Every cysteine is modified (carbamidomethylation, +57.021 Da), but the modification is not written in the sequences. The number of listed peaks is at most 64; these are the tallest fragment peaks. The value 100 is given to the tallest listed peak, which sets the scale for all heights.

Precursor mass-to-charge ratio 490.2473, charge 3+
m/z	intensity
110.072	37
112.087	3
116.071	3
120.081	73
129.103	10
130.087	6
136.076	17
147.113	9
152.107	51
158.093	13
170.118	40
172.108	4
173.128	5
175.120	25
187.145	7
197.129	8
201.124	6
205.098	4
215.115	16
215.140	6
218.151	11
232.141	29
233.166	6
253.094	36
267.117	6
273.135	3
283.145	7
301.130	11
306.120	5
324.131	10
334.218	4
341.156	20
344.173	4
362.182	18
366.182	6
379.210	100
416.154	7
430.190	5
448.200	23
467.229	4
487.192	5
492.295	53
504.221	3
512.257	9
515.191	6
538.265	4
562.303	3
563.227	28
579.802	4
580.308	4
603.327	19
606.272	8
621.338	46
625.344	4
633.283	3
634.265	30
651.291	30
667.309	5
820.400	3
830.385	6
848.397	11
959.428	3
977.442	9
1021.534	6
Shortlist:
1. FYHDAK[hydroxyisobutyryl]EIFGR - probable
Elemental formula: C69H97N17O19 | Theoretical neutral mass: 1467.7147 Da | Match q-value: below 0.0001 | Protein: Spectrin beta chain, non-erythrocytic 1 (Sptbn1, Q62261) | Location: 1810-1820 | Protein's organism: Mus musculus | Precursor neutral mass: 1467.720 Da | Order not shown by the fragments: F1-Y2
What each peak is: y3 at 379.210 | imm. F at 120.081 | y4 at 492.295 | y5 at 621.338 | imm. H at 110.072 | internal HD at 253.094 | b5 at 634.265 | y2 at 232.141 | b4 at 563.227 | y1 at 175.120 | b3 at 448.200 | y5-H2O at 603.327 | y3-NH3 at 362.182 | imm. Y at 136.076 | y2-NH3 at 215.115 | y1-NH3 at 158.093 | b6 at 848.397 | internal YH at 301.130 | internal HDA at 324.131 | b7 at 977.442 | a5 at 606.272 | a2 at 283.145 | b6-H2O at 830.385 | y8 at 1021.534 | b3-H2O at 430.190 | y9^2+i at 580.308 | internal FG at 205.098 | y9^2 at 579.802 | internal HDAK[hydroxyisobutyryl] at 538.265 | internal YH-CO at 273.135 | a6 at 820.400 | b7-H2O at 959.428 | imm. R-NH3 at 112.087

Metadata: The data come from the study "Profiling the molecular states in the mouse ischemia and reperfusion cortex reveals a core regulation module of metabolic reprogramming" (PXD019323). The sample derives from Mus musculus. For digestion, trypsin was used. Mass spectrometer: Q Exactive Plus. Fragmentation method: HCD.